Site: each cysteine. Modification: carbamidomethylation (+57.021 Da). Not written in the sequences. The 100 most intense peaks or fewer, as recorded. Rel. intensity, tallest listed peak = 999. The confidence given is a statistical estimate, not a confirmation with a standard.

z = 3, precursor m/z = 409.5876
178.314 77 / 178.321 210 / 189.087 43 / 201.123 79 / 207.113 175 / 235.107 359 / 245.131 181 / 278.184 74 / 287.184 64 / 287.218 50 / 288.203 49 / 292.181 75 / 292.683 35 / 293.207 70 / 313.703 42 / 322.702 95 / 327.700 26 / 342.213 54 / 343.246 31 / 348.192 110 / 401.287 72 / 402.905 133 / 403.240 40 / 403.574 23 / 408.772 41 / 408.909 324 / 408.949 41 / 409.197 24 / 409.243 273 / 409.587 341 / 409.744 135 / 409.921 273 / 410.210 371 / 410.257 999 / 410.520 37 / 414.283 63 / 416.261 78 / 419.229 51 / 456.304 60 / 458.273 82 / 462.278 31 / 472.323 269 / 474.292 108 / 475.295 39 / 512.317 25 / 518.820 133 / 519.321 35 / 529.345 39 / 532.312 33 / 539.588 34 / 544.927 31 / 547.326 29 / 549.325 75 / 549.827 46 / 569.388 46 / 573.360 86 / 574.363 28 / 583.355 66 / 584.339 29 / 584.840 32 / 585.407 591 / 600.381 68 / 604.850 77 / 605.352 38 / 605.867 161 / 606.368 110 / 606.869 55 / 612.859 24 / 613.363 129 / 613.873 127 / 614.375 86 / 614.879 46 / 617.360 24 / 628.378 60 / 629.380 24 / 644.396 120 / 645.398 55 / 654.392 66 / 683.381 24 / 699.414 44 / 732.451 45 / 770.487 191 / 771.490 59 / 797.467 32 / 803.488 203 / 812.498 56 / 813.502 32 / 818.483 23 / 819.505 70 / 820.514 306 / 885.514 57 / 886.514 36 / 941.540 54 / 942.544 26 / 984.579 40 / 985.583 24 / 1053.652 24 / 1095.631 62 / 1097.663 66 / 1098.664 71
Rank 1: LRELAAVDVLK, firm, 99%
Modifications: none; Elemental formula: C55H99N15O16; Error: +1.3 ppm; Explained intensity: 30%; Bonds covered: 10 of 10; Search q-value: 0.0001
Fragment assignments:
287.184,y5 2+
287.218,c2
292.181,b5 2+
292.683,b5 2+ isotope
322.702,y6 2+
327.700,b6 2+
343.246,z3
409.587,precursor 3+
409.921,precursor 3+ isotope
416.261,c3
458.273,z4
474.292,y4
475.295,y4 isotope
512.317,b4
529.345,c4
532.312,b10-NH3 2+
549.325,z10 2+
549.827,z10 2+ isotope
573.360,y5
574.363,y5 isotope
583.355,b5
613.873,precursor 2+
614.375,precursor 2+ isotope
614.879,precursor 2+ 2nd isotope
628.378,z6
629.380,z6 isotope
644.396,y6
645.398,y6 isotope
654.392,b6
699.414,z7
770.487,c7
771.490,c7 isotope
812.498,z8
813.502,z8+H
885.514,c8
886.514,c8 isotope
941.540,z9
942.544,z9+H
984.579,c9
985.583,c9 isotope
1097.663,c10
1098.664,c10 isotope

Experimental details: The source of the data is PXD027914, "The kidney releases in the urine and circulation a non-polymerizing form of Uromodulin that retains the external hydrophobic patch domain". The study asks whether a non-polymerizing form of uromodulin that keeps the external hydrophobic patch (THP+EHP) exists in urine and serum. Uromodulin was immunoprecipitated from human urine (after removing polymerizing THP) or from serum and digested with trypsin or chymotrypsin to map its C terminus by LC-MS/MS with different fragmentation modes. Sample details: organism: Homo sapiens; method: Orbitrap Fusion Lumos, trypsin digest, EThcD. The peptides come from proteins digested with trypsin. Peptides were fragmented with EThcD.